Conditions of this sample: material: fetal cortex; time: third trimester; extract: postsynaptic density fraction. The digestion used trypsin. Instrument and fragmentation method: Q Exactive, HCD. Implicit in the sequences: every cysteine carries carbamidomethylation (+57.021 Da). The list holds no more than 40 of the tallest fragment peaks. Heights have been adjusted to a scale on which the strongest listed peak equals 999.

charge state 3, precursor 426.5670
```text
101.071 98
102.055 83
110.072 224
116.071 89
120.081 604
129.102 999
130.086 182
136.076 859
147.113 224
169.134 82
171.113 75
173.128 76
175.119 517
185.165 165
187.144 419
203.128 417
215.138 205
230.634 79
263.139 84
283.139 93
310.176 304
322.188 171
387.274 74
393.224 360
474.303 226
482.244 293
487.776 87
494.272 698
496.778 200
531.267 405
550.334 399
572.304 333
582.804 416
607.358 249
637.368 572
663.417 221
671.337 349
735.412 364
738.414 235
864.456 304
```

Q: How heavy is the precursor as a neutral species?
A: 1276.679 Da, obtained as 3 × (m/z − 1.00728).

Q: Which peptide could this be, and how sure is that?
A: IGDKEGALTAFR
Match confidence: confident

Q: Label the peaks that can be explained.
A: imm(E) = 102.055; imm(F) = 120.081; b2 = 171.113; y1 = 175.119; b5-H2O^2 = 263.139; y2 = 322.188; y3 = 393.224; y9-H2O^2 = 487.776; y4 = 494.272; y9^2 = 496.778; y11^2 = 582.804; y5 = 607.358; b7 = 671.337; y7 = 735.412; y8 = 864.456

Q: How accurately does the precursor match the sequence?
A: The theoretical m/z is 426.5665, which gives an error of +1.3 ppm.

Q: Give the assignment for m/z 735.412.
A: Assignment for m/z 735.412: y7, i.e. the last 7 residues (GALTAFR), charge 1+.

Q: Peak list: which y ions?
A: y1, y2, y3, y4, y5, y7, y8, y9 and y11.